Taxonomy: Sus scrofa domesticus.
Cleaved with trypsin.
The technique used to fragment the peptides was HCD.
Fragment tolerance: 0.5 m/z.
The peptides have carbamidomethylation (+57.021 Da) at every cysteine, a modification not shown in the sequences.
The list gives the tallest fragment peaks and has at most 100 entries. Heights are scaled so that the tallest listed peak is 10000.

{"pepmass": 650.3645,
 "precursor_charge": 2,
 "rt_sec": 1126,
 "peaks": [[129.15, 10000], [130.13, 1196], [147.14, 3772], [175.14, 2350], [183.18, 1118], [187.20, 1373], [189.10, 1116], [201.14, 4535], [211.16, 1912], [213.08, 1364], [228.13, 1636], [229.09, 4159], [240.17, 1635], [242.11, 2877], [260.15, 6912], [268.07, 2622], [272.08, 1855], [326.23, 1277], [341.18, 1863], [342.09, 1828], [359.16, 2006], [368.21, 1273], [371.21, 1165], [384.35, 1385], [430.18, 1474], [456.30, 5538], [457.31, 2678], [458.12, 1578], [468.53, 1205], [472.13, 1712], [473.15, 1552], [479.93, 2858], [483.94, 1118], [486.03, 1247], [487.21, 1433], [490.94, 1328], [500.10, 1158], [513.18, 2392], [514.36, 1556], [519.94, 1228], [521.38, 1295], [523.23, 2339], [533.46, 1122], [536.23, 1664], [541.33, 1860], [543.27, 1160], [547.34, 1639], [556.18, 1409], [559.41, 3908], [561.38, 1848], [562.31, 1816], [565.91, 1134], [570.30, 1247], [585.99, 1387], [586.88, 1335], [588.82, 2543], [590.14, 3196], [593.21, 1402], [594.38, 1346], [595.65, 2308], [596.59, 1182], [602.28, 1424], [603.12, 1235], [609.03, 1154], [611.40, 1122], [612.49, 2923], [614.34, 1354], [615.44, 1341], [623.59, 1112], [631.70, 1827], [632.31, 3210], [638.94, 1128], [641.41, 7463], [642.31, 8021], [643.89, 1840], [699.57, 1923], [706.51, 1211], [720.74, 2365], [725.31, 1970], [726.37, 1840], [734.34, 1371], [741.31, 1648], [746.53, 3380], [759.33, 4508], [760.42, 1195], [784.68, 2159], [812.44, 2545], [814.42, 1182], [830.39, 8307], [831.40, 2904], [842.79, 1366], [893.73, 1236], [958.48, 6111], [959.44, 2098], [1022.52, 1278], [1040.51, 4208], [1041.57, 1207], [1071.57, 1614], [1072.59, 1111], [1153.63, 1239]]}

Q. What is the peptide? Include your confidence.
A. EVIKAAESPDLK
Certainty: 0.99

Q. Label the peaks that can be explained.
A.
129.15 y1-H2O
830.39 y8
642.31 precursor-NH3^2+
641.41 precursor-H2O^2+
260.15 y2
958.48 y9
201.14 a2
759.33 y7
1040.51 b10
229.09 b2
559.41 y5
147.14 y1
831.40 y8 isotope
479.93 y9^2+
523.23 b5-H2O
959.44 y9 isotope
211.16 b2-H2O
541.33 b5
472.13 y4
741.31 b7 or y7-H2O
1071.57 y10
585.99 y11^2+
1022.52 b10-H2O
1153.63 b11
1041.57 b10 isotope
760.42 y7 isotope
1072.59 y10 isotope

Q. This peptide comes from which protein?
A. Monocarboxylate transporter 1 (A0A480TEI8), residues 469 to 480 (other genes whose proteins hold it: 1).

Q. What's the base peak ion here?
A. m/z 129.15: y1-H2O, the last residue (K), charge 1+ after loss of water.

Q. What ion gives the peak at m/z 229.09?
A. What appears at m/z 229.09 is b2, namely the first 2 residues (EV), charge 1+.

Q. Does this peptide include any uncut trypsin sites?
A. 1 altogether: after K4.